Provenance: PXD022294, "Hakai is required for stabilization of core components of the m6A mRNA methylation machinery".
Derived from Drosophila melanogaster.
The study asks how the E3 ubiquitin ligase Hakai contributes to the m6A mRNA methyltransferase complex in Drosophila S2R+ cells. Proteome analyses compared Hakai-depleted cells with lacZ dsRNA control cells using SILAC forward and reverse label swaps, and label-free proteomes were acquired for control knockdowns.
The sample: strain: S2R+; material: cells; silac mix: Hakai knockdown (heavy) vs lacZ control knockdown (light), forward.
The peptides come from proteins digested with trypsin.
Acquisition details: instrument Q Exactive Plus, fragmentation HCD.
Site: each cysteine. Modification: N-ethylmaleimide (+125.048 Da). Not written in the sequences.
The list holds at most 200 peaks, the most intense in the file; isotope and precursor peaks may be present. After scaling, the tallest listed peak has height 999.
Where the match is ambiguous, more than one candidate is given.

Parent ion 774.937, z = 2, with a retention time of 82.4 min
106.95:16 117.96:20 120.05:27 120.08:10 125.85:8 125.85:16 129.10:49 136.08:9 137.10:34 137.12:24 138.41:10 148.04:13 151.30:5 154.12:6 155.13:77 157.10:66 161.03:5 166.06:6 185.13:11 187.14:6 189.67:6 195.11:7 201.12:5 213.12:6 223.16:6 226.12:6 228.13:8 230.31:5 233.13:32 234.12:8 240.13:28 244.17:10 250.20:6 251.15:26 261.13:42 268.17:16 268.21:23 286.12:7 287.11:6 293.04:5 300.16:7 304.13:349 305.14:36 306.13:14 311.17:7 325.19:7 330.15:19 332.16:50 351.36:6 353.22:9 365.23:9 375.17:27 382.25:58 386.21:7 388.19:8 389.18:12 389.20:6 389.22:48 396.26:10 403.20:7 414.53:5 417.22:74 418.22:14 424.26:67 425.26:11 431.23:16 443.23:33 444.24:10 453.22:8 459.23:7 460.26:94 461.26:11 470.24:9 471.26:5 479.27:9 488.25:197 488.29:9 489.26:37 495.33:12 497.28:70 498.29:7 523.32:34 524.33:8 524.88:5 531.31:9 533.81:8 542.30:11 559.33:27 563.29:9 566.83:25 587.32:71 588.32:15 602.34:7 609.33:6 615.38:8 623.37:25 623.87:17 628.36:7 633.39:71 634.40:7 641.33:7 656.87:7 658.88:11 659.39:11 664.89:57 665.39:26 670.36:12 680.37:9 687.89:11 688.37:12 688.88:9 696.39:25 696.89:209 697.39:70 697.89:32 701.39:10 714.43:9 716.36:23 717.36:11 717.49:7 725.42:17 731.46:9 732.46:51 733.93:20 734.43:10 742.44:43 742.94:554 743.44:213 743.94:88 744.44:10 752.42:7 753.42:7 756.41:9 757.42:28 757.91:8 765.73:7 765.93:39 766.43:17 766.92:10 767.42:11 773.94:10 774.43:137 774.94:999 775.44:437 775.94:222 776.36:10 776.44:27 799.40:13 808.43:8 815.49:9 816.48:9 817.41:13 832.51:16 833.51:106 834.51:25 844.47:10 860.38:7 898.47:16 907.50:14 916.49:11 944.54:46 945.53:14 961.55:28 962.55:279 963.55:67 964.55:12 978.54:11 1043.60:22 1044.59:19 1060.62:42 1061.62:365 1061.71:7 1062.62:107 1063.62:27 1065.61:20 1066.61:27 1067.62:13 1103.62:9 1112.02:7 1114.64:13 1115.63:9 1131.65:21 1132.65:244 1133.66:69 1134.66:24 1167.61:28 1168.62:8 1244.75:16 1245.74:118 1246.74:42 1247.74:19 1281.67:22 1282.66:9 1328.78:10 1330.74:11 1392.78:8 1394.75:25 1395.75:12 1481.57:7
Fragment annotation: 774.94 precursor++; 742.94 precursor-CH4SO++; 775.44 precursor++ iso1; 1061.62 y9+; 304.13 b3+; 962.55 y8+; 1132.65 y10+; 775.94 precursor++ iso2; 743.44 precursor-CH4SO++ iso1; 696.89 y12++; 488.25 b5+; 1245.74 y11+; 1062.62 y9+ iso1; 833.51 y7+; 460.26 a5+; 743.94 precursor-CH4SO++ iso2; 155.13 y1+; 417.22 b4+; 587.32 b6+; 633.39 y5+; 497.28 y4+; 697.39 y12++ iso1; 1133.66 y10+ iso1; 424.26 b5-CH4SO+; 963.55 y8+ iso1; 157.10 b2+; 382.25 y3+; 664.89 y12-CH4SO++; 732.46 y6+; 332.16 internal-M(+15.99)LA; 129.10 a2+; 389.22 a4+; 944.54 y8-H2O+; 261.13 internal-M(+15.99)L; 1246.74 y11+ iso1; 765.93 precursor-H2O++; 489.26 b5+ iso1; 305.14 b3+ iso1; 523.32 b6-CH4SO+; 233.13 internal-M(+15.99)L-CO; 697.89 y12++ iso2; 1167.61 b11+; 240.13 b3-CH4SO+; 776.44 precursor++ iso3; 1063.62 y9+ iso2; 559.33 a6+; 665.39 y12-CH4SO++ iso1; 566.83 y10++; 623.37 y11++; 1394.75 b13+; 834.51 y7+ iso1; 137.12 y1-H2O+; 1134.66 y10+ iso2; 268.21 y2+; 716.36 b7+; 1043.60 y9-H2O+; 1281.67 b12+; 1247.74 y11+ iso2; 623.87 y11++ iso1; 431.23 internal-VM(+15.99)LA; 898.47 b9-H2O+; 588.32 b6+ iso1; 418.22 b4+ iso1; 799.40 b8-H2O+; 1114.64 y10-H2O+; 817.41 b8+; 1395.75 b13+ iso1; 688.37 y12-NH3++; 964.55 y8+ iso2; 916.49 b9+; 185.13 internal-LA; 461.26 a5+ iso1; 1330.74 b13-CH4SO+; 687.89 y12-H2O++; 425.26 b5-CH4SO+ iso1; 717.36 b7+ iso1; 1328.78 y12-CH4SO+; 744.44 precursor-CH4SO++ iso3; 531.31 y9++; 1103.62 b11-CH4SO+; 815.49 y7-H2O+; 816.48 y7-NH3+; 479.27 y4-H2O+; 353.22 b4-CH4SO+; 365.23 y3-NH3+; 1115.63 y10-NH3+; 470.24 b5-H2O+; 1282.66 b12+ iso1; 228.13 internal-NL; 1392.78 y12+; 524.33 b6-CH4SO+ iso1; 615.38 y5-H2O+; 1168.62 b11+ iso1; 498.29 y4+ iso1; 634.40 y5+ iso1; 753.42 b8-CH4SO+; 641.33 b12++; 300.16 internal-AVE; 286.12 b3-H2O+; 250.20 y2-H2O+; 201.12 internal-TV
Proposed sequence: GVM(+15.99)LAVETVK(+8.01)DNLK(+8.01), 99%
Modified residues: oxidation on M3, a heavy SILAC label on K10 and a heavy SILAC label on K14 | Elemental formula: C54[13C]12H117N13[15N]4O22S | Intensity explained: 84% | Backbone bonds with an ion: 12 of 13 | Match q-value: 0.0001 | Source protein: Heat shock protein 60A (Hsp60A, O02649) | Species: Drosophila melanogaster | Observed mass: 1547.859 Da | Order taken from the database: G1-V2